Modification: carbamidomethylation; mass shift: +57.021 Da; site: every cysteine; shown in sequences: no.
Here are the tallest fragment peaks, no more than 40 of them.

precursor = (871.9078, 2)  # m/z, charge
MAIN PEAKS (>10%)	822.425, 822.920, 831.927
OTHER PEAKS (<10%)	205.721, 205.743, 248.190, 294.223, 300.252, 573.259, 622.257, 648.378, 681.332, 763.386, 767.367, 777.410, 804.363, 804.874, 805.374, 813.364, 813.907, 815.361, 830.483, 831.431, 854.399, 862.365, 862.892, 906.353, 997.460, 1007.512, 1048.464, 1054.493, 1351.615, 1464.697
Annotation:
mz,ion
822.920,precursor-H3PO4++
294.223,y2
648.378,y6
997.460,b9-H3PO4
1351.615,b13-H3PO4
862.892,precursor-H2O++
830.483,y8-H3PO4
815.361,b7
1054.493,b10-H3PO4
1464.697,b14-H3PO4
Shortlist:
#1 FCSNSGR(+6)LS(ph)GPAELR(+6) - 80%
#2 FCS(ph)NSGR(+6)LSGPAELR(+6) - 5%
Taxon: Homo sapiens | Measured neutral mass: 1741.801 Da

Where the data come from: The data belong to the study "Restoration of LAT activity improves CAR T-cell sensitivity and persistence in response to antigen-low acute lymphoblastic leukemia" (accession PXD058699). Derived from Homo sapiens. Sample conditions: strain: Jurkat (CD22BBz CAR clone) co-incubated with NALM6; material: cells; time: 15 min co-incubation; extract: phosphopeptides (TiO2 and Fe-NTA enrichment); fraction: high pH fraction 5. Digestion enzyme: trypsin. Run on Q Exactive HF-X, fragmented with HCD.